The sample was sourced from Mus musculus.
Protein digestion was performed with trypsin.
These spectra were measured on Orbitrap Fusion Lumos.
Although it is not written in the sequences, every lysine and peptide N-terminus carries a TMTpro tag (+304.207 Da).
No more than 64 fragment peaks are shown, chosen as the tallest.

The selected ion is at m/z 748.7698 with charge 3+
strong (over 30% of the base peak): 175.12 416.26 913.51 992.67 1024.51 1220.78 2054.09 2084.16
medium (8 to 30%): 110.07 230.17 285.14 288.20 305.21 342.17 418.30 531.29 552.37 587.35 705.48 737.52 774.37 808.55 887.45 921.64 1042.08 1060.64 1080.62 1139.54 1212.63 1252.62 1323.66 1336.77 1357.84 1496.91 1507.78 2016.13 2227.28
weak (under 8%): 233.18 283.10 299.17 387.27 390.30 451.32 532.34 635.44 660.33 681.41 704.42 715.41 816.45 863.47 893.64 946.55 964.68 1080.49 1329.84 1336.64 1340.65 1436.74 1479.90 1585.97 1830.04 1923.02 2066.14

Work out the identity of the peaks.
175.12 -> y1 +R, 288.20 -> y2 +L, 416.26 -> y3 +Q, 531.29 -> y4 +D, 660.33 -> y5 +E, 774.37 -> y6 +N, 887.45 -> y7 +L, 1024.51 -> y8 +H, 1139.54 -> y9 +D, 1252.62 -> y10 +I, 1323.66 -> y11 +A, 1436.74 -> y12 +L, 1507.78 -> y13 +A, 737.52 -> b1 +K, 808.55 -> b2 +A, 921.64 -> b3 +L, 992.67 -> b4 +A, 1220.78 -> b6 +ID, 1357.84 -> b7 +H, 893.64 -> a3, 964.68 -> a4, 1329.84 -> a7, 110.07 -> Imm-H, 305.21 -> cleaved tag

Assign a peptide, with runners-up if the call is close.
  KALAIDHLNEDQLR (0.99)

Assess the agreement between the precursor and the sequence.
The computed m/z is 748.7700; the error is therefore -0.3 ppm.